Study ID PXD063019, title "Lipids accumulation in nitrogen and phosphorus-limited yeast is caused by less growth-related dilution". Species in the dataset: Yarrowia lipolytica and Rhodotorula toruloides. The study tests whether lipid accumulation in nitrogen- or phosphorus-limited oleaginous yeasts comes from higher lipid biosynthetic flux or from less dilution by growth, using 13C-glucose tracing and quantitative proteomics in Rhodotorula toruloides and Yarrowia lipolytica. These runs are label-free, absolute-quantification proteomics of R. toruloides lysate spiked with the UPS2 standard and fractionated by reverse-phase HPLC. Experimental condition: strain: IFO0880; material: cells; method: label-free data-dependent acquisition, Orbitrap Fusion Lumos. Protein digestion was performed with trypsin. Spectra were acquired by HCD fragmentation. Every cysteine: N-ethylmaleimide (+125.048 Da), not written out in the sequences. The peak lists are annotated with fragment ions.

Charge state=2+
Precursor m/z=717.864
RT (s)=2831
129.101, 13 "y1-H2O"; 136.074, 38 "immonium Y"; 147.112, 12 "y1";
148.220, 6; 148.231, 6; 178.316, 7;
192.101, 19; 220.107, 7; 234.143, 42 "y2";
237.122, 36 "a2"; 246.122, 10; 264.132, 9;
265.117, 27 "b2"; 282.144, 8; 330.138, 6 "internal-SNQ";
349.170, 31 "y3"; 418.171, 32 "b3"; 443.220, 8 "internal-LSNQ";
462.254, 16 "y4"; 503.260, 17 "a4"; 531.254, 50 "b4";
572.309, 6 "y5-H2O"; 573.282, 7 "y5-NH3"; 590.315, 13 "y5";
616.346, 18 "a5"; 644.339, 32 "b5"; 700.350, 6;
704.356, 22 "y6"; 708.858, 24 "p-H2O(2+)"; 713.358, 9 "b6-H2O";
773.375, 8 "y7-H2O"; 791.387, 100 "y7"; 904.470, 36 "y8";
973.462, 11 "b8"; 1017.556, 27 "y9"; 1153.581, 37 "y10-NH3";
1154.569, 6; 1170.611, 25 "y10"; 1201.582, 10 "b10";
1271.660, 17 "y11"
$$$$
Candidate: YTH[+15.9949]LLSNQLDSK (fairly confident, 90%)
Chemical formula: C62H99N17O22
Calculated mass: 1433.7151 Da
Backbone bonds with an ion: 11 of 11
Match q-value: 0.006
Source protein: 40S ribosomal protein s18 (FGENESH: predicted gene_2.380, A0A061AEQ7)
Residues: 98-109
Organism: Rhodotorula toruloides
Measured neutral mass: 1433.713 Da
Order not shown by the fragments: none